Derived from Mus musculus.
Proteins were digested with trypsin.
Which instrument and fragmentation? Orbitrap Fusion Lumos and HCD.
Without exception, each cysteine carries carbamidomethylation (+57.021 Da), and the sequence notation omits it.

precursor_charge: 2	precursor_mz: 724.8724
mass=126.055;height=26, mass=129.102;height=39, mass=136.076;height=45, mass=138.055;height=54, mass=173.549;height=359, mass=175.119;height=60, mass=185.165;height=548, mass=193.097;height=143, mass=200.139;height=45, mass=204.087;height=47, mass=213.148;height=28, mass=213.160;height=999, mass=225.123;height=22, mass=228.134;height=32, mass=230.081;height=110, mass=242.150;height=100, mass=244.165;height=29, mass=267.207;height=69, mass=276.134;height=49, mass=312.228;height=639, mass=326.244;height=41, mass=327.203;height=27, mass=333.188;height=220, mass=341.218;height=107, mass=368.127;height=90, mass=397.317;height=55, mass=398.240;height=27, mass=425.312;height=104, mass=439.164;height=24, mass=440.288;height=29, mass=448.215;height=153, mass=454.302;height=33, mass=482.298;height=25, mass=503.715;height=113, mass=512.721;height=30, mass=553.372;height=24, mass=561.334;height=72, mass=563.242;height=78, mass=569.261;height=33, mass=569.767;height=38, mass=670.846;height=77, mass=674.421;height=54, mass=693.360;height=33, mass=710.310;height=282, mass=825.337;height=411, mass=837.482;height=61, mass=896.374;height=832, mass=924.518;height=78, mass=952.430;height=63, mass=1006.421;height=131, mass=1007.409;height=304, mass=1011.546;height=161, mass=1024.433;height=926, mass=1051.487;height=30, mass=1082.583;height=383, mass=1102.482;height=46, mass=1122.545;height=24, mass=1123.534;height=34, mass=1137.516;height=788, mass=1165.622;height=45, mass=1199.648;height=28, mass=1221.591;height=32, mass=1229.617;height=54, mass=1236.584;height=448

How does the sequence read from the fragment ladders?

The 2+ precursor ion, m/z 724.8724, has neutral mass 1447.730 Da.

Stepping through the y ions from the C-terminus, beginning from water plus a proton (19.018):
y1 175.119: +156.101 = R
y3 333.188: +158.069 = perhaps A + S, or G + T (order unknown)
y4 448.215: +115.027 = D
y5 563.242: +115.027 = D
y6 710.310: +147.068 = F
y7 825.337: +115.027 = D
y8 896.374: +71.037 = A
y9 1024.433: +128.059 = Q
y10 1137.516: +113.083 = L/I
y11 1236.584: +99.068 = V
Delta (MH+ - last y): 212.15 = perhaps L/I + V (order unknown)

Take a proton (1.007) as the start and read the b series from the N-terminus:
b2 213.160: +212.153 = perhaps L/I + V (order unknown)
b3 312.228: +99.068 = V
b4 425.312: +113.084 = L/I
b5 553.372: +128.060 = Q

Sequence with mass gaps: {212.153}VLQADFDD{158.069}R. Each L may be isoleucine.

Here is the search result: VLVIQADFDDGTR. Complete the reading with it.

- VL: calculated 212.152, observed 212.153
- GT: calculated 158.069, observed 158.069
The peptide's calculated mass is 1447.731 Da.

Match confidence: 0.99
Fragment ions: 175.12: y1, 185.17: a2, 213.16: b2, 242.15: internal IQ, 312.23: b3, 326.24: internal LVI, 333.19: y3, 341.22: internal VIQ, 397.32: a4, 425.31: b4, 448.22: y4, 454.30: internal LVIQ, 503.72: y9-H2O 2+, 512.72: y9 2+, 553.37: b5, 563.24: y5, 569.26: y10 2+, 569.77: y10 2+ iso1, 710.31: y6, 825.34: y7, 896.37: y8, 1006.42: y9-H2O, 1007.41: y9-NH3, 1024.43: y9, 1137.52: y10, 1236.58: y11